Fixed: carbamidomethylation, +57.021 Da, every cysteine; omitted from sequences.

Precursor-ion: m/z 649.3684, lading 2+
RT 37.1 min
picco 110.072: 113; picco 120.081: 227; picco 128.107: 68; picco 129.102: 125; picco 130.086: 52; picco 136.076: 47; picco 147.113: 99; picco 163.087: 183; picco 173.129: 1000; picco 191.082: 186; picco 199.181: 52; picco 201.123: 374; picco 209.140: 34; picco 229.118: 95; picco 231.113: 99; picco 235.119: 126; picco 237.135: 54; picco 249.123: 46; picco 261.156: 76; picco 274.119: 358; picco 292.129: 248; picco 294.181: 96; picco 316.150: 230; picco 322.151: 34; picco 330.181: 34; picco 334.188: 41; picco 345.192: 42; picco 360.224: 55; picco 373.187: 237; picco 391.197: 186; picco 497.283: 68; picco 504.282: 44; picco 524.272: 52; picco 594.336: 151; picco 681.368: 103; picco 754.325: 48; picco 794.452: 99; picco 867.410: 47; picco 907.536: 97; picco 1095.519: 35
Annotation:
y1: 147.113
y2: 261.156
y3: 360.224
y4: 497.283
y5: 594.336
y6: 681.368
y7: 794.452
y8: 907.536
b1: 191.082
b2: 292.129
b3: 391.197
b4: 504.282
y1-H2O: 129.102
y1-NH3: 130.086
b2-H2O: 274.119
b3-H2O: 373.187
a1: 163.087
internal-TV-CO: 173.129
internal-TV: 201.123
internal-HV-CO: 209.140
internal-PH: 235.119
internal-HV: 237.135
internal-SPH: 322.151
internal-PHV: 334.188
H immonium: 110.072
F immonium: 120.081
Rank 1: [Carbamyl]-FTVLISPHVNK (prob. 85%)
Modified residues: carbamylation on the N-terminus | Calculated mass: 1296.7190 Da | Mass error: +2.5 ppm | Share of listed intensity explained: 82% | Protein: Small ribosomal subunit protein uS10 (rpsJ, A0A191W6M4) | Species: Vibrio anguillarum | Neutral mass: 1296.722 Da | Order not fixed by the main ion series: none

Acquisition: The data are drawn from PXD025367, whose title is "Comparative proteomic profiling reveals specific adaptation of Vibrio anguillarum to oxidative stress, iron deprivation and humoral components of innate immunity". Species: Vibrio anguillarum. Protease: trypsin. Peptides were fragmented with HCD and the spectra were recorded on Q Exactive.